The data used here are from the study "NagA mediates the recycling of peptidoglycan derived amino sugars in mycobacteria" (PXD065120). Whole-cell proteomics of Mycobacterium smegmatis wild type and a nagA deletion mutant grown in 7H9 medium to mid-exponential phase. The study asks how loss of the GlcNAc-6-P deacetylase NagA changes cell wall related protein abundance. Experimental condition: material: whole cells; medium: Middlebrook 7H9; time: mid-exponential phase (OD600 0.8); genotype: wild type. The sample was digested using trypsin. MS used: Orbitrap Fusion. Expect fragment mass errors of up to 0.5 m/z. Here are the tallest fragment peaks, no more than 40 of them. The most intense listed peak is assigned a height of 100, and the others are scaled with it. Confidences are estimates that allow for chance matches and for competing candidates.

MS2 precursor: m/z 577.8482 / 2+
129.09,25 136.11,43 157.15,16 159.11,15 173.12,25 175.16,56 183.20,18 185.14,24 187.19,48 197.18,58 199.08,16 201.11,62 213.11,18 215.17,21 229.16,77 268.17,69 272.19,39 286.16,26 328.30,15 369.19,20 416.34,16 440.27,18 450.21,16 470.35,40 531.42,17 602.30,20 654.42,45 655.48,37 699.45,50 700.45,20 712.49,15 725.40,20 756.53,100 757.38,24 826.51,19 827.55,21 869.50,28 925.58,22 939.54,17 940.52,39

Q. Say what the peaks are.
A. 175.16 y1, 531.42 y5, 602.30 y6, 699.45 y7, 756.53 y8, 869.50 y9, 940.52 y10, 215.17 b2, 286.16 b3, 157.15 y1-H2O, 229.16 y2-NH3, 197.18 b2-H2O, 268.17 b3-H2O, 187.19 a2, 700.45 y7+i, 757.38 y8+i

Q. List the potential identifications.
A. LTALGPAATLAR
Estimated probability: 99%

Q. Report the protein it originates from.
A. Exodeoxyribonuclease 7 large subunit (xseA, I7FRU4), residues 352 to 363.

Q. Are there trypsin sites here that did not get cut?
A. None.

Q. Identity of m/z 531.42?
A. m/z 531.42 is assigned as y5, that is, the last 5 residues (ATLAR), charge 1+.